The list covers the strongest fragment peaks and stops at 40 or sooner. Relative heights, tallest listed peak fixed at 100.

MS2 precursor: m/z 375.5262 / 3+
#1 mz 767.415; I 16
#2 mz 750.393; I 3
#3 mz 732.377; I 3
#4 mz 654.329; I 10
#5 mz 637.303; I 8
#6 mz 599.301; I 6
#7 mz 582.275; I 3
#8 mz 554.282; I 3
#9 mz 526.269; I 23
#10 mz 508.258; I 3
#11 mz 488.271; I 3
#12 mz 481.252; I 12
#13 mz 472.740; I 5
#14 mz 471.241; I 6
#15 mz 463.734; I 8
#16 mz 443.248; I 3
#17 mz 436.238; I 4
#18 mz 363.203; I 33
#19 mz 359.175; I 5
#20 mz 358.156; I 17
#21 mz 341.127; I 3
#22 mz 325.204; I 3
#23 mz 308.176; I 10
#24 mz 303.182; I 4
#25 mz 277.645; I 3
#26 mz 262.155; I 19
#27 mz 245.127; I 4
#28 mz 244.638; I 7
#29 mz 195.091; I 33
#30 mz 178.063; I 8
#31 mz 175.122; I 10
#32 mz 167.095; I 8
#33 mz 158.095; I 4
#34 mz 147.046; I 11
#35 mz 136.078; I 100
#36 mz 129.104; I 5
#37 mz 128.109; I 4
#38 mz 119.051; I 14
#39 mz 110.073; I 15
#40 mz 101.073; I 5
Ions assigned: 175.122 -> y1 +R; 262.155 -> y2 +S; 363.203 -> y3 +T; 526.269 -> y4 +Y; 654.329 -> y5 +Q; 767.415 -> y6 +L; 481.252 -> y8++ +GH; 358.156 -> b3 +YGH; 471.241 -> b4 +L; 599.301 -> b5 +Q; 158.095 -> y1-NH3; 245.127 -> y2-NH3; 508.258 -> y4-H2O; 637.303 -> y5-NH3; 750.393 -> y6-NH3; 472.740 -> y8-NH3++; 582.275 -> b5-NH3; 443.248 -> a4; 167.095 -> internal GH-CO; 195.091 -> internal GH; 308.176 -> internal GHL; 436.238 -> internal GHLQ; 101.073 -> imm(Q); 110.073 -> imm(H); 136.078 -> imm(Y)
Candidate peptides: {"YGHLQYTSR": "near certain"}
PTMs: none
Elemental formula: C50H73N15O15
Precursor mass error: +13.9 ppm
Matched intensity: 81%
Bonds covered: 7 of 8
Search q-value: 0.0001
Organism: Brochothrix thermosphacta

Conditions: Experimental condition: material: bacterial cells; medium: meat simulation medium; time: exponential growth phase. The peptides result from digestion with trypsin. These are HCD spectra acquired on Q Exactive HF-X.